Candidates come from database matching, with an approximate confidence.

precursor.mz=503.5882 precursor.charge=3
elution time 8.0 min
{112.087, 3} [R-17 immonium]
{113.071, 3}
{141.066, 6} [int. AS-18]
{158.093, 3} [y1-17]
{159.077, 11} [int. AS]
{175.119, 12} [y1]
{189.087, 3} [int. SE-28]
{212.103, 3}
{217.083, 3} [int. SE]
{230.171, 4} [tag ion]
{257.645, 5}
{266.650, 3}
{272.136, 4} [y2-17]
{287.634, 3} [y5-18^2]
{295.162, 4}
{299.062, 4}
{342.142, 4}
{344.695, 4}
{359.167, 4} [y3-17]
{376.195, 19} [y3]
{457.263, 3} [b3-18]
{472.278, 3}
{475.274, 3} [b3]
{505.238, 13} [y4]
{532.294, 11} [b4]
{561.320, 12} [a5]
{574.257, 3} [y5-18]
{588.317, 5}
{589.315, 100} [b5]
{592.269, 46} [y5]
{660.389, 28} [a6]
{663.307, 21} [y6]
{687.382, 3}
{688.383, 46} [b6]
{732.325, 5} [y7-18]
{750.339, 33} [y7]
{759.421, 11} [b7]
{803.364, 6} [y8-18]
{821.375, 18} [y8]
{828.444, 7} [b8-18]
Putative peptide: (+229.16)-TGSGGVASASESNR
Reliability: high
PTMs: a TMT 6/10/11-plex tag on the N-terminus
Formula: C56[13C]4H102N19[15N]O25
Theoretical neutral mass: 1507.7430 Da
Precursor error: -0.1 ppm
Matched intensity: 92%
Bond coverage: 10 of 13
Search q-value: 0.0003
Neutral mass: 1507.743 Da

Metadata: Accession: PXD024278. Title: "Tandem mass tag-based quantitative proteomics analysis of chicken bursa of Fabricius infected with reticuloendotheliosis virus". The specimen is from Gallus gallus. Cleavage enzyme: trypsin. Spectra were acquired by HCD fragmentation; the instrument was Q Exactive Plus.